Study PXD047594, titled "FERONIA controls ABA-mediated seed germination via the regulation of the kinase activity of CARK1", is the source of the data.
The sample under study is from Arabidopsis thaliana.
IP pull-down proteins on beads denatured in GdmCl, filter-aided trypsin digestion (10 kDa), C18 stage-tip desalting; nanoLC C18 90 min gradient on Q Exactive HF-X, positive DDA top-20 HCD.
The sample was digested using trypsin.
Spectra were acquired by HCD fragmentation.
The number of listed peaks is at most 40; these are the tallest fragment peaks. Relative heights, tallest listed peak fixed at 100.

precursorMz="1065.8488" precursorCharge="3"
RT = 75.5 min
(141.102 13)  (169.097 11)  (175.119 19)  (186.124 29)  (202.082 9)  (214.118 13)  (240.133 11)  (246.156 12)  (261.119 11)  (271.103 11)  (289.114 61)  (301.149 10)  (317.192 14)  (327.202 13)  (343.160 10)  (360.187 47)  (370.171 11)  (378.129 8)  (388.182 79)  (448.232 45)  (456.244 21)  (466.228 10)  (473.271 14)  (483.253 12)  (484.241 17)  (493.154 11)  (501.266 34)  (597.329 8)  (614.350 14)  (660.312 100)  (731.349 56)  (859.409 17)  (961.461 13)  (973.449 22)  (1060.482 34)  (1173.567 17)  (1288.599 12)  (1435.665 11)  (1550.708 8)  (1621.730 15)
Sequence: SSNVLLFDDDVAK[Carbamidomethyl]IADFDLSNQAPDMAAR
Match confidence: 0.45
Could also be: SSNVLLFDD[Carbamidomethyl]DVAKIADFDLSNQAPDMAAR, probability 0.05; SSNVLLFDDD[Carbamidomethyl]VAKIADFDLSNQAPDMAAR, probability 0.05; SSNVLLFD[Carbamidomethyl]DDVAKIADFDLSNQAPDMAAR, probability 0.05
These differ only in where the modification sits.
Measured neutral mass: 3194.525 Da
Fragment matches (top candidate): 141.10: int. AP-CO; 169.10: int. AP; 175.12: y1; 186.12: int. NV-CO; 202.08: int. SN; 214.12: int. NV; 246.16: y2; 261.12: a3; 271.10: b3-H2O; 289.11: b3; 301.15: int. SNV; 317.19: y3; 327.20: int. NVL; 360.19: a4; 370.17: b4-H2O; 378.13: int. FDD; 388.18: b4; 448.23: y4; 473.27: a5; 483.25: b5-H2O; 484.24: b5-NH3; 493.15: int. FDDD; 501.27: b5; 597.33: b6-NH3; 614.35: b6; 660.31: y6; 731.35: y7; 859.41: y8; 973.45: y9; 1060.48: y10; 1173.57: y11; 1288.60: y12; 1435.67: y13; 1621.73: y15